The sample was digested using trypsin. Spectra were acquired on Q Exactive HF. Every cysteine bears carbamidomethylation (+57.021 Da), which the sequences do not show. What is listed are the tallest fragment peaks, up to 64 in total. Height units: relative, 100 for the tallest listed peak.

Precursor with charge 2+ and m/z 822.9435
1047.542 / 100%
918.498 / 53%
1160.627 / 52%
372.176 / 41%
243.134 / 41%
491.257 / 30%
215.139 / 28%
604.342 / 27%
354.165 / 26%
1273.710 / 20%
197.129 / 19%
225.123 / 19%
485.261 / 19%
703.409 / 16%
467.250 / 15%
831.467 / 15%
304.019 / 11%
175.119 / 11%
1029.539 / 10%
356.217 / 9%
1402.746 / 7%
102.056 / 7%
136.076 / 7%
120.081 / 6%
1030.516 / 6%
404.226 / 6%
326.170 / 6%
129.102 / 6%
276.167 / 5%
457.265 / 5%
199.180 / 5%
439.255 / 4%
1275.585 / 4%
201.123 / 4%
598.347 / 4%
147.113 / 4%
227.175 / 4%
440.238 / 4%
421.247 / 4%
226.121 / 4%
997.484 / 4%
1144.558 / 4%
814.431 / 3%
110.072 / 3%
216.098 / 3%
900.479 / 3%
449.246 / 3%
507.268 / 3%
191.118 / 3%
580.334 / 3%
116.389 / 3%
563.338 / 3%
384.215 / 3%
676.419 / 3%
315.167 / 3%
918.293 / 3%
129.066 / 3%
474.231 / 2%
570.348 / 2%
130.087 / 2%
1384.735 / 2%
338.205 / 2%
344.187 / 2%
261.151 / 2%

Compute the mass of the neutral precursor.
Mass (neutral) 1643.872 Da, computed as (m/z − 1.00728) × 2.

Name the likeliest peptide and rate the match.
1. ELELIESQVLSQTR (secure)

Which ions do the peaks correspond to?
y1 175.119; y2 276.167; y3 404.226; y4 491.257; y5 604.342; y6 703.409; y7 831.467; y8 918.498; y9 1047.542; y10 1160.627; y11 1273.710; y12 1402.746; b2 243.134; b3 372.176; b4 485.261; b5 598.347; y4-NH3 474.231; y9-H2O 1029.539; y9-NH3 1030.516; y12-H2O 1384.735; b2-H2O 225.123; b3-H2O 354.165; b4-H2O 467.250; b5-H2O 580.334; a1 102.056; a2 215.139; a4 457.265; a5 570.348; internal LI-CO 199.180; internal LS 201.123; internal LI 227.175; internal SQV 315.167; internal LEL-H2O 338.205; internal LEL 356.217
Likely interfering peptide: GSAGVMFSIDTETGFK (2+, m/z 823.89): y1 147.113; b3 216.098; y9 997.484; y10 1144.558; y11 1275.585